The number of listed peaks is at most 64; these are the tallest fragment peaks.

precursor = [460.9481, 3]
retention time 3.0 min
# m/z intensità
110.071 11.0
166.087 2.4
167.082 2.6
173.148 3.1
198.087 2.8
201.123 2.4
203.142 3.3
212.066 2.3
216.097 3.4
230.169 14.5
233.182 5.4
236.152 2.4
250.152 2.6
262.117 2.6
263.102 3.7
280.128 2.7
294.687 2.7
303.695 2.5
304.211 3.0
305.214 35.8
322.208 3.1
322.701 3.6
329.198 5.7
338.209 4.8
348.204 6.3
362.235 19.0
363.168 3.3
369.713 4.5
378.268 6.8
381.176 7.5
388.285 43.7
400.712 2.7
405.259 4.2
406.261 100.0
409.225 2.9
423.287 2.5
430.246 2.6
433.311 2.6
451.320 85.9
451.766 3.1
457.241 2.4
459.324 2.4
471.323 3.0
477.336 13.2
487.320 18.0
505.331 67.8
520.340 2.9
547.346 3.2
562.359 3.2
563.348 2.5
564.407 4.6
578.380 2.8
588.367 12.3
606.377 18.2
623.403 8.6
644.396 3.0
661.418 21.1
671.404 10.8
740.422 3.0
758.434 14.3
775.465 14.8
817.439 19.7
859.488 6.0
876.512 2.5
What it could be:
#1 [TMTpro]-TVTNN[Ammonia-loss]LK[TMTpro]	moderate, 70%
Observed mass: 1379.822 Da
Matched peaks:
198.087 → internal-TN-H2O
201.123 → internal-VT
212.066 → internal-NN[Ammonia-loss]
216.097 → internal-TN
305.214 → tag ion
322.701 → y3-NH3(2+)
378.268 → a1
406.261 → b1
430.246 → y5-NH3(2+)
433.311 → y1-H2O
451.320 → y1
477.336 → a2
487.320 → b2-H2O
505.331 → b2
564.407 → y2
578.380 → a3
588.367 → b3-H2O
606.377 → b3
644.396 → y3-NH3
661.418 → y3
758.434 → y4-NH3
775.465 → y4
817.439 → b5
859.488 → y5-NH3
876.512 → y5

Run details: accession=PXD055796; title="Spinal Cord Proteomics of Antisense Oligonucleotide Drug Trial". Sample origin: Homo sapiens. Sample conditions: run type: fraction series; material: spinal cord tissue; extract: high-pH reversed-phase peptide fraction; fraction: 05. For digestion, trypsin was used. These are HCD spectra acquired on Orbitrap Astral.